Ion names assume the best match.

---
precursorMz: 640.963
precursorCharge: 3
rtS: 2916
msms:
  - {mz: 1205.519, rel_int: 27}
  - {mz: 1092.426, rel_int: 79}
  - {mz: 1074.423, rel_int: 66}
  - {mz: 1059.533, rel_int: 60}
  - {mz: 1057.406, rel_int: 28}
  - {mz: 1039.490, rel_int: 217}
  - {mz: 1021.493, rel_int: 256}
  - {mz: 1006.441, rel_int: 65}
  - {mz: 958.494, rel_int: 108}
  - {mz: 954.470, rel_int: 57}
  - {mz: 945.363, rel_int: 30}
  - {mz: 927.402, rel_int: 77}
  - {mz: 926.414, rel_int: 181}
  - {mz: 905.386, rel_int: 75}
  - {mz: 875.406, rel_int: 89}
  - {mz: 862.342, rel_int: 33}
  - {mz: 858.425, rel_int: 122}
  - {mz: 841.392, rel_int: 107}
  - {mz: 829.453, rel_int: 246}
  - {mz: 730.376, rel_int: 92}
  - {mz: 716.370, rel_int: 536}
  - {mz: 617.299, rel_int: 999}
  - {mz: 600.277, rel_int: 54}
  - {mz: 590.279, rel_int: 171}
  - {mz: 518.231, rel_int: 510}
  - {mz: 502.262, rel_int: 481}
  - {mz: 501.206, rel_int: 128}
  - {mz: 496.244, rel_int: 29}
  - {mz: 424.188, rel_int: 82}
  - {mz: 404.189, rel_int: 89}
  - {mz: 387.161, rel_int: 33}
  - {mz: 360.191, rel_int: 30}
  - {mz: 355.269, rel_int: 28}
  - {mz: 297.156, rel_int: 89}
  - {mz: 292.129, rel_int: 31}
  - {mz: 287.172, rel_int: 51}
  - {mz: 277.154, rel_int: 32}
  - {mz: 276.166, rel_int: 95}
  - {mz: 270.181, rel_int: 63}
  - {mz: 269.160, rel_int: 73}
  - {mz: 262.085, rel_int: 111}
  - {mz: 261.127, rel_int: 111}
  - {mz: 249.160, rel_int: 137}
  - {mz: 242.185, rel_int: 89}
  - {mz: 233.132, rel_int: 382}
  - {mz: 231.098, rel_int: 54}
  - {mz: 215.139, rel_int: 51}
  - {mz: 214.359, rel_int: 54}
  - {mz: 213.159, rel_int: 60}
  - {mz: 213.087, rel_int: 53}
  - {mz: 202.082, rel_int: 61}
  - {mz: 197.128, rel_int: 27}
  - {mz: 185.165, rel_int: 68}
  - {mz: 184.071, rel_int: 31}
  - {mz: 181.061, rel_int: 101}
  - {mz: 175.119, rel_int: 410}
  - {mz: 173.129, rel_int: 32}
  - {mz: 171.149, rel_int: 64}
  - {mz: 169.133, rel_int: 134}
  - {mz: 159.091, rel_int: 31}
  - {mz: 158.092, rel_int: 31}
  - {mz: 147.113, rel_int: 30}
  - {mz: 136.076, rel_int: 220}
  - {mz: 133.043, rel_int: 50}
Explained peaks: 133.043 [C(cam) immonium] | 158.092 [y1-NH3] | 175.119 [y1] | 184.071 [b3-H2O] | 185.165 [int(LV-CO)] | 202.082 [b3] | 213.087 [int(ET-H2O)] | 213.159 [int(LV)] | 231.098 [int(ET)] | 297.156 [b4-H2O] | 387.161 [y3-NH3] | 404.189 [y3] | 501.206 [y4-NH3] | 518.231 [y4] | 600.277 [y5-NH3] | 617.299 [y5] | 716.370 [y6] | 829.453 [y7] | 862.342 [b9] | 958.494 [y8] | 1059.533 [y9] | 1074.423 [b11-H2O] | 1092.426 [b11] | 1205.519 [b12]
Putative IDs:
1. GGSLC[Carbamidomethyl]SGNETELVVNNDR [99%]
Mods: carbamidomethylation on C5; Calculated monoisotopic mass: 1919.8643 Da; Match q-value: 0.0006; Protein: Uncharacterized protein (DPMN_089093, A0A9D4KVR5); Protein positions: 68-85; Measured neutral mass: 1919.867 Da
Apparently also in the isolation window: IKITVDDDSFK [z=2] - 147.113 [y1] | 242.185 [b2] | 355.269 [b3] | 496.244 [y4] | 926.414 [y8] | 1039.490 [y9]

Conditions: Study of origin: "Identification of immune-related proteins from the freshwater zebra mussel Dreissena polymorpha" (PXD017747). The analysed material came from Dreissena polymorpha. Proteolytic enzyme: trypsin. Spectrometer: Q Exactive HF.